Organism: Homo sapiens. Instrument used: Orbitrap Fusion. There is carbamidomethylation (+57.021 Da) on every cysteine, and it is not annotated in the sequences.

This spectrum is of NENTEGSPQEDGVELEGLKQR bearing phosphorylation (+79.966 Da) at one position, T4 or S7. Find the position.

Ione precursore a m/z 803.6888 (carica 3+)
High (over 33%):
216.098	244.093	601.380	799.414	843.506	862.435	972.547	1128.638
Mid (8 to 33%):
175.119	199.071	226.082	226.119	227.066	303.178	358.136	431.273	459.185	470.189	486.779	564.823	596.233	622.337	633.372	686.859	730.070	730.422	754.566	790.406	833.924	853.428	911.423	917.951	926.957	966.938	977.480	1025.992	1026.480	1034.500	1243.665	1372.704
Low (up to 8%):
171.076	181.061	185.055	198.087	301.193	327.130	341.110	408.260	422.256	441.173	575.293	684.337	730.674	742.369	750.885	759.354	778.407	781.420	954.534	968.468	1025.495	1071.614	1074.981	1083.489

Site = S7; peptide = NENTEGS[Phospho]PQEDGVELEGLKQR. Putting the modification on S7 matches b4 at 459.185 and y16²⁺ at 911.423; putting it on T4 does not.

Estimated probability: 0.99
Assignments:
y1 175.119
a2 216.098
b2-H2O 226.082
internal PQ 226.119
b2-NH3 227.066
b2 244.093
y5²⁺ 301.193
y2 303.178
b3-NH3 341.110
b3 358.136
y7²⁺ 422.256
y3 431.273
b4-H2O 441.173
b4 459.185
internal PQED 470.189
y8²⁺ 486.779
y10²⁺ 564.823
y5 601.380
y11²⁺ 622.337
y12²⁺ 686.859
y6 730.422
y13-NH3²⁺ 742.369
y13²⁺ 750.885
y14-H2O²⁺ 790.406
y14²⁺ 799.414
y15-H3PO4²⁺ 833.924
y7 843.506
y16-H3PO4²⁺ 862.435
y16²⁺ 911.423
y17-H3PO4²⁺ 926.957
y8-H2O 954.534
y17-H2O²⁺ 966.938
y8 972.547
y18-H3PO4²⁺ 977.480
y19-H3PO4²⁺ 1034.500
y9 1071.614
y19-NH3²⁺ 1074.981
y19²⁺ 1083.489
y10 1128.638
y11 1243.665
y12 1372.704